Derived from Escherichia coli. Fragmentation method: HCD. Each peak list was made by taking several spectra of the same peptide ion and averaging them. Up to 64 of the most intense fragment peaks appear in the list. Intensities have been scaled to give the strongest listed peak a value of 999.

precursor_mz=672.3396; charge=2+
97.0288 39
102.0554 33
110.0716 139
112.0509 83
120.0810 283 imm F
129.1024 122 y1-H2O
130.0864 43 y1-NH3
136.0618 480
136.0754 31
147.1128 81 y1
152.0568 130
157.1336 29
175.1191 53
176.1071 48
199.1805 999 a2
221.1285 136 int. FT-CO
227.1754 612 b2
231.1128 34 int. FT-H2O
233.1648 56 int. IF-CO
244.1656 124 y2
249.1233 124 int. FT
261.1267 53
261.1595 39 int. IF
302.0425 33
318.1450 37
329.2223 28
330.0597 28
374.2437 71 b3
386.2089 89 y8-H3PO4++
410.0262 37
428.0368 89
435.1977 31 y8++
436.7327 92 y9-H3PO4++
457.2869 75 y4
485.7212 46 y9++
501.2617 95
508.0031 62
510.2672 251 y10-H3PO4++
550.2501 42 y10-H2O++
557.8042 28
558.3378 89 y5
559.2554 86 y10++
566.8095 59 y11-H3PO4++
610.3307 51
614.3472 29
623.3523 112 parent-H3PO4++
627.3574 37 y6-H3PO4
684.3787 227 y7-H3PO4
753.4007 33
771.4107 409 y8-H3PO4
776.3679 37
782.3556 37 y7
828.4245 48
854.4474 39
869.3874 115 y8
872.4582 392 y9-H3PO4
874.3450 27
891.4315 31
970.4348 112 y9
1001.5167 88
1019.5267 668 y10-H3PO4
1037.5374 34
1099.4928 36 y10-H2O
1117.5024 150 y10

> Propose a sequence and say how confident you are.
IIFTSGS(ph)TGRPK
Confidence: highly likely

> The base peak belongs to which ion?
Peak m/z 199.1805 -> a2: the first 2 residues (II), charge 1+, minus CO.

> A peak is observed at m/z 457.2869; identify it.
Identity of m/z 457.2869: y4 - the last 4 residues (GRPK), charge 1+.

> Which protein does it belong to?
Enterobactin synthase component F (entF, P11454), residues 600 to 611.

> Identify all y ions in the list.
y1, y2, y4, y5, y7, y8, y9 and y10.